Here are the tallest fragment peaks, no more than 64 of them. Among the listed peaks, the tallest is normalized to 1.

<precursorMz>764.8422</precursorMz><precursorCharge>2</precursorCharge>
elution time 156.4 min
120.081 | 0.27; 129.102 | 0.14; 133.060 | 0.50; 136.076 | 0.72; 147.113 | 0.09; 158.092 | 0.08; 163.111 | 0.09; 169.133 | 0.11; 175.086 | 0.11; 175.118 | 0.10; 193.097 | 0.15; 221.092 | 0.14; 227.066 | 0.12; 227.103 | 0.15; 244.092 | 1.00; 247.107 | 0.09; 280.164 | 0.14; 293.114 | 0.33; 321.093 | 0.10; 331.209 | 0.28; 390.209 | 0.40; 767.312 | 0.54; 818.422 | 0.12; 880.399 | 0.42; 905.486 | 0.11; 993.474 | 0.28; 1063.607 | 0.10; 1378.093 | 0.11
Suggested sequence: DQYELLC(+45.99)LDNTR
Confidence: 0.99
Modifications: methylthio (MMTS) blocking on C7
Molecular formula: C63H101N17O23S2
Theoretical neutral mass: 1527.6698 Da
Precursor error: +0.1 ppm
Share of listed intensity explained: 59%
Protein match: Serotransferrin (TF, P02787)
Position in protein: 240-251
Species: Homo sapiens
Neutral mass: 1527.670 Da
Order not fixed by the main ion series: D1-Q2, Y3-E4, C7-D9, N10-T11
Fragment annotation: 136.08 -> Imm-Y, 158.09 -> y1-17, 175.12 -> y1, 227.07 -> b2-17, 244.09 -> b2, 293.11 -> internal YE, 390.21 -> y3, 767.31 -> y6, 880.40 -> y7, 993.47 -> y8

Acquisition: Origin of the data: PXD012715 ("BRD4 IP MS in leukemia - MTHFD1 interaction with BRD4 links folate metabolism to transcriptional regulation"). Species sampled: Homo sapiens. Experimental condition: strain: MV4-11; material: nuclear extract of leukemia cells; treatment: anti-BRD4 pull-down; extract: BRD4 immunopurification, on-bead digest. Proteolysis: trypsin. Instrument: Q Exactive, HCD.